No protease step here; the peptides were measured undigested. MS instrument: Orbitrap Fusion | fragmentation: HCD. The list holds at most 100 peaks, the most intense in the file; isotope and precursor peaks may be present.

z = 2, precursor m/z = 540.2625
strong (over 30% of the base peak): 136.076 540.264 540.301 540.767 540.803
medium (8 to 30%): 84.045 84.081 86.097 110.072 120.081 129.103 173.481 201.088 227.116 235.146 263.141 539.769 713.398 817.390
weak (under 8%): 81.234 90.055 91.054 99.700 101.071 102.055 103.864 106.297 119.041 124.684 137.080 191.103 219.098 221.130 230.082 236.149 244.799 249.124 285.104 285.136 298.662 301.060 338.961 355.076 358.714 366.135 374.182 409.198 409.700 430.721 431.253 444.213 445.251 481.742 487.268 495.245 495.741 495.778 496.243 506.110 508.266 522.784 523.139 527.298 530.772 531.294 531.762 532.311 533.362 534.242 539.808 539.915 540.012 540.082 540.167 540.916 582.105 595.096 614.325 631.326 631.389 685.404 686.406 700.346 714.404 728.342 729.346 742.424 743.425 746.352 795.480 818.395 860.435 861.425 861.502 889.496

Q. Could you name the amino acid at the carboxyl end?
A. The residue is alanine (A).

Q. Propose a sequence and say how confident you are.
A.
1. YVADKEFHA, probability 99%

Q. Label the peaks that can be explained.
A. immonium E-18 (84.045), immonium K-17 (84.081), y1 (90.055), immonium E (102.055), immonium H (110.072), immonium F (120.081), immonium Y (136.076), immonium Y 13C (137.080), y2 (227.116), a2 (235.146), a2 13C (236.149), b2 (263.141), FH internal (285.136), y3 (374.182), y7^2 (409.198), y7^2 13C (409.700), ADKE internal (444.213), p^2 (540.264), p^2 13C (540.767), y5 (631.326), y6-18 (728.342), y6-18 13C (729.346), y6 (746.352), y7 (817.390), y7 13C (818.395)

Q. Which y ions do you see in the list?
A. y1, y2, y3, y5, y6 and y7.

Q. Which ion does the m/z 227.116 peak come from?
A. At m/z 227.116: y2, corresponding to the last 2 residues (HA), charge 1+.